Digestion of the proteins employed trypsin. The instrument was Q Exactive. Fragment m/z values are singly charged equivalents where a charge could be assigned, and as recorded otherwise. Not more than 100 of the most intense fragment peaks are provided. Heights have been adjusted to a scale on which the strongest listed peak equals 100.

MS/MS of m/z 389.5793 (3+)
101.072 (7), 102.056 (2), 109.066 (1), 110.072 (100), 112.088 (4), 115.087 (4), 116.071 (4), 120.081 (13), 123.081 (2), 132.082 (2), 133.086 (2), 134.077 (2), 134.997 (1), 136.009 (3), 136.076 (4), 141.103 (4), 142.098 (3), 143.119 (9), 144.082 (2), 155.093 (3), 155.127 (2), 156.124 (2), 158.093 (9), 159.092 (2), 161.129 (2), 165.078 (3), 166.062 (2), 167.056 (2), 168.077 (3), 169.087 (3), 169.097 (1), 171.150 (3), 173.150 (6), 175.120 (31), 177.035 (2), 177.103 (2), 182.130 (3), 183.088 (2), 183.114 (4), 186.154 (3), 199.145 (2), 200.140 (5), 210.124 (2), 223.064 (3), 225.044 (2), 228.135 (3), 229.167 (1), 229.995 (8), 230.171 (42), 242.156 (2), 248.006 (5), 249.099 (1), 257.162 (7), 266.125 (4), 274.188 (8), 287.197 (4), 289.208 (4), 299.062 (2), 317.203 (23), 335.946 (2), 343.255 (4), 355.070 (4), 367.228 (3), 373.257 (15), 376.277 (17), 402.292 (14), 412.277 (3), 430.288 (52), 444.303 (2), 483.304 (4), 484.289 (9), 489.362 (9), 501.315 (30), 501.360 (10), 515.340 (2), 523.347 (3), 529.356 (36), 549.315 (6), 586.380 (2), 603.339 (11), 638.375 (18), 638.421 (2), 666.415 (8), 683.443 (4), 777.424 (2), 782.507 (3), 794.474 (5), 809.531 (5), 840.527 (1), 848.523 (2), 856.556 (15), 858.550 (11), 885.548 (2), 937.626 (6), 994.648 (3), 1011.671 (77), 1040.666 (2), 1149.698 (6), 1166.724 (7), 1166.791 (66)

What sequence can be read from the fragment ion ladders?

With a charge of 3+, the precursor at m/z 389.5793 amounts to 1165.716 Da as a neutral molecule.

Start at 19.018 (water plus a proton) and follow the y series from the C-terminus:
y1 175.120: +156.102 = R
y2 274.188: +99.068 = V
y3 373.257: +99.069 = V
y4 501.315: +128.058 = Q
y5 638.375: +137.060 = H
Final y -> MH+: 528.35 = residues not identified by this step

The b series is read from the N-terminus and starts from a proton (1.007):
b1 317.203: +316.196 = S with the terminal +229.16
b2 430.288: +113.085 = L/I
b3 529.356: +99.068 = V
b4 666.415: +137.059 = H
b5 794.474: +128.059 = Q
Gap from the last b ion to MH+ - H2O: 354.24 = residues not identified by this step

The sequence assigned to this spectrum is (+229.16)-SLVHQVVR, and its computed mass is 1165.713 Da. Telling L from I takes more than these masses.

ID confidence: high, 99%
Identified fragments:
175.120: y1
274.188: y2
373.257: y3
501.315: y4
638.375: y5
317.203: b1
430.288: b2
529.356: b3
666.415: b4
794.474: b5
158.093: y1-17
257.162: y2-17
483.304: y4-18
484.289: y4-17
412.277: b2-18
289.208: a1
402.292: a2
501.360: a3
638.421: a4
1166.724: prec
171.150: internal-VV-28
199.145: internal-VV
200.140: internal-QV-28
228.135: internal-QV
266.125: internal-HQ
101.072: immonium Q
110.072: immonium H
112.088: immonium R-17
230.171: cleaved tag